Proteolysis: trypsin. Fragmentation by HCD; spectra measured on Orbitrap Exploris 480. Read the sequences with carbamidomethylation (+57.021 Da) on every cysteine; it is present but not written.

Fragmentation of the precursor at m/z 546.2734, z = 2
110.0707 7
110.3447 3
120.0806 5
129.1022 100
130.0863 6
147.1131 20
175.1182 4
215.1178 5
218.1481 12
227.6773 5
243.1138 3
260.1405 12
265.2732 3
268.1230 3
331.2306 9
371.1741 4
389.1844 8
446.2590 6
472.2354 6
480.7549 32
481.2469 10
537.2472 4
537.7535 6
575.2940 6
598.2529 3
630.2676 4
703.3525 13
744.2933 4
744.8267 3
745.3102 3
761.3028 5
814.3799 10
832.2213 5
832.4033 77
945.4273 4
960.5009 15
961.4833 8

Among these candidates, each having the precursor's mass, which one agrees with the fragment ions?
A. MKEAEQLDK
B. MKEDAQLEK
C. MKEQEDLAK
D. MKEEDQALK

Best fit: C

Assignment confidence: near certain
Annotated peaks: 129.1022 (y1-H2O), 130.0863 (y1-NH3), 147.1131 (y1), 215.1178 (y4-NH3++), 218.1481 (y2), 243.1138 (b2-NH3), 260.1405 (b2), 331.2306 (y3), 371.1741 (b3-H2O), 389.1844 (b3), 446.2590 (y4), 472.2354 (y8-NH3++), 480.7549 (y8++), 537.7535 (p-NH3++), 575.2940 (y5), 703.3525 (y6), 744.2933 (b6-NH3), 761.3028 (b6), 814.3799 (y7-H2O), 832.4033 (y7), 945.4273 (b8), 960.5009 (y8)